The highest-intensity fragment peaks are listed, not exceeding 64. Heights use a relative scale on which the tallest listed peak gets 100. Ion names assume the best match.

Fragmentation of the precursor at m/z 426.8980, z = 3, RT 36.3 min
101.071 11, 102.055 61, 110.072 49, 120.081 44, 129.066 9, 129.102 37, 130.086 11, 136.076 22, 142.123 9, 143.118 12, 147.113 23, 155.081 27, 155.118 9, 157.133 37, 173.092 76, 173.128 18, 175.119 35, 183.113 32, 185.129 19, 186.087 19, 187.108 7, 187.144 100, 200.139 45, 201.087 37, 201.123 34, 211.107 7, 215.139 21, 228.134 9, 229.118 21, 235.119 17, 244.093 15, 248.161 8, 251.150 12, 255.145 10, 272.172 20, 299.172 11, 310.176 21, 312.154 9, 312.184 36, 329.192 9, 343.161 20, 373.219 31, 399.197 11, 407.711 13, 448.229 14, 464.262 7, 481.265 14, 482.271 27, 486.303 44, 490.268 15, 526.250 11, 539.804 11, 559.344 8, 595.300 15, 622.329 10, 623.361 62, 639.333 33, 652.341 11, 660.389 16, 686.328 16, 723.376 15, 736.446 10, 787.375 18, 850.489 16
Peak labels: 175.119 is y1 +R, 272.172 is y2 +P, 373.219 is y3 +T, 486.303 is y4 +I, 623.361 is y5 +H, 312.184 is y5++, 736.446 is y6 +I, 850.489 is y7 +N, 490.268 is y8++ +E, 539.804 is y9++ +V, 201.087 is b2 +AE, 255.145 is y2-NH3, 481.265 is y8-H2O++, 173.092 is a2, 343.161 is VEN internal, 102.055 is imm(E), 110.072 is imm(H)
Sequence: AEVENIHITPR - 0.99
Formula: C55H91N17O18
Calculated monoisotopic mass: 1277.6728 Da
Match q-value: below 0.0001
Precursor neutral mass: 1277.672 Da

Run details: Sample source (organism): Drosophila melanogaster. Protease for the digest: trypsin. Instrument: Q Exactive (fragmentation by HCD).